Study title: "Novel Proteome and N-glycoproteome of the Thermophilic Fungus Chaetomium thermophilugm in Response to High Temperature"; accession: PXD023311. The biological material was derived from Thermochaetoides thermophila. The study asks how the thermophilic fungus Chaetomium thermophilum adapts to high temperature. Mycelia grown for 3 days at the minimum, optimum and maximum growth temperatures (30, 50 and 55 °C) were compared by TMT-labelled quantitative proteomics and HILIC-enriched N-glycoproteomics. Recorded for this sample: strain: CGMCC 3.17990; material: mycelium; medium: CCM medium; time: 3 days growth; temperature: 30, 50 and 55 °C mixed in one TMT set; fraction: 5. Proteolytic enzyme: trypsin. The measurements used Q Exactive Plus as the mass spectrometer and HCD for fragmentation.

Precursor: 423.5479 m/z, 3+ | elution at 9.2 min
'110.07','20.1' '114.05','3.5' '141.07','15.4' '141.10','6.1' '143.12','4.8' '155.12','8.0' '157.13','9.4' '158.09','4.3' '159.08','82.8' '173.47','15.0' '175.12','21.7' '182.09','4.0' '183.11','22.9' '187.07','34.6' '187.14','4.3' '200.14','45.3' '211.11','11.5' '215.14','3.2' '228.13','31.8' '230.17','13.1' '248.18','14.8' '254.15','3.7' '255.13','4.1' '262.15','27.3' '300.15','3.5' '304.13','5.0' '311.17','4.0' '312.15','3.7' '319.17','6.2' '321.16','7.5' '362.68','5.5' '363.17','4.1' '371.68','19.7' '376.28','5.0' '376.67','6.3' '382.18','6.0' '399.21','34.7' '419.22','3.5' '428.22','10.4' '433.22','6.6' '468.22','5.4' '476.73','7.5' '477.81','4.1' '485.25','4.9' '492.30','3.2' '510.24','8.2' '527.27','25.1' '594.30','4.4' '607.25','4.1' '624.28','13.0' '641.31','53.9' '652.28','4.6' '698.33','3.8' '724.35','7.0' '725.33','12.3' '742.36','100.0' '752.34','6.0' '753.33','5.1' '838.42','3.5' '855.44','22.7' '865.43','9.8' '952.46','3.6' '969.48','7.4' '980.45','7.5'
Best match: DALNLTNQHSR - confident, 99%
Theoretical neutral mass: 1267.6269 Da
Precursor mass error: -4.0 ppm
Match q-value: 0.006
Protein match: Putative 60S ribosomal protein (CTHT_0070250, G0SHJ6)
Order not fixed by the main ion series: D1-A2
Peak annotations:
m/z 110.07: H immonium
m/z 158.09: y1-NH3
m/z 159.08: a2
m/z 175.12: y1
m/z 187.07: b2
m/z 187.14: internal-LT-CO
m/z 200.14: internal-LN-CO
m/z 215.14: internal-LT
m/z 228.13: internal-LN
m/z 255.13: y4-H2O++
m/z 262.15: y2
m/z 300.15: b3
m/z 312.15: y5-H2O++
m/z 321.16: y5++
m/z 362.68: y6-H2O++
m/z 363.17: y6-NH3++
m/z 371.68: y6++
m/z 382.18: y3-NH3
m/z 399.21: y3
m/z 419.22: y7-H2O++
m/z 428.22: y7++
m/z 476.73: y8-NH3++
m/z 485.25: y8++
m/z 510.24: y4-NH3
m/z 527.27: y4
m/z 624.28: y5-NH3
m/z 641.31: y5
m/z 724.35: y6-H2O
m/z 725.33: y6-NH3
m/z 838.42: y7-NH3
m/z 855.44: y7
m/z 952.46: y8-NH3
m/z 969.48: y8